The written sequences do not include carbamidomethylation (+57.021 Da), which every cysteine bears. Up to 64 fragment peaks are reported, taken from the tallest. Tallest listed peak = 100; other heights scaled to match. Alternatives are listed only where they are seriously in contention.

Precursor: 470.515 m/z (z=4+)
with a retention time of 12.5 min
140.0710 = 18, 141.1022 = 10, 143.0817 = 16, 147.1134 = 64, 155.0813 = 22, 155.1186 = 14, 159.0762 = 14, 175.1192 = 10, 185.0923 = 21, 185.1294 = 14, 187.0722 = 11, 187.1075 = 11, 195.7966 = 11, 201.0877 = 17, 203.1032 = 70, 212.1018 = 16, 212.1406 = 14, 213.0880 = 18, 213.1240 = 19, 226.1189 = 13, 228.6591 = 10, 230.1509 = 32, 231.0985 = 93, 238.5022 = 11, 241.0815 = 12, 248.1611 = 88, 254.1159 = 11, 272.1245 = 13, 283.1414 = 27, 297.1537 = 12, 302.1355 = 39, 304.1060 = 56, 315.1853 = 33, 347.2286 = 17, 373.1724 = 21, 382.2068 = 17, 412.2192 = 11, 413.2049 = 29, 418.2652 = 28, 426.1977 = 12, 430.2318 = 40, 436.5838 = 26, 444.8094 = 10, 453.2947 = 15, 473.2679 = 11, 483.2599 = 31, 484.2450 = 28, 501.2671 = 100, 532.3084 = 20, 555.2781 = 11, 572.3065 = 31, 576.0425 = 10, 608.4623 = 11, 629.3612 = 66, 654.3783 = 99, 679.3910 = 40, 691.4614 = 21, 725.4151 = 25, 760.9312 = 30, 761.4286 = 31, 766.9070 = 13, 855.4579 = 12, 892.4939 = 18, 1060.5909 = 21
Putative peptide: KTEAAAPARKPEPNAVTK (near certain)
Modifications: none; Elemental formula: C81H139N25O26; Monoisotopic mass: 1878.0323 Da; Explained intensity: 77%; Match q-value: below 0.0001; Organism: Bos taurus; Observed mass: 1878.031 Da; Order not fixed by the main ion series: K1-T2, P7-K10, P11-E12
Peaks accounted for:
147.1134	y1
248.1611	y2
347.2286	y3
418.2652	y4
532.3084	y5
629.3612	y6
315.1853	y6²⁺
855.4579	y8
654.3783	y12²⁺
436.5838	y12³⁺
725.4151	y14²⁺
760.9312	y15²⁺
230.1509	b2
430.2318	b4
501.2671	b5
572.3065	b6
766.9070	b15²⁺
212.1406	b2-H2O
213.1240	b2-NH3
412.2192	b4-H2O
413.2049	b4-NH3
483.2599	b5-H2O
484.2450	b5-NH3
555.2781	b6-NH3
143.0817	internal-AA
201.0877	internal-EA
203.1032	internal-TE-CO
212.1018	internal-PN
213.0880	internal-TE-H2O
231.0985	internal-TE
254.1159	internal-EAA-H2O
272.1245	internal-EAA
283.1414	internal-PNA
302.1355	internal-TEA
373.1724	internal-TEAA
382.2068	internal-PNAV
453.2947	internal-PARK
679.3910	internal-PARKPE
761.4286	y15²⁺ iso1

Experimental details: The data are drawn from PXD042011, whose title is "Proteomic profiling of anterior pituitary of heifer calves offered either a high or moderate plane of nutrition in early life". The sample comes from Bos taurus. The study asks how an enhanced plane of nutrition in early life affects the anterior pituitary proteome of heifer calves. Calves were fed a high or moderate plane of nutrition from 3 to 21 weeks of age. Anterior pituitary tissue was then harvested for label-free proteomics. The sample: material: anterior pituitary; treatment: high plane of nutrition; time: 21 weeks of age. Proteolytic enzyme: trypsin. The instrument in this experiment was Q Exactive HF; ions were fragmented by HCD.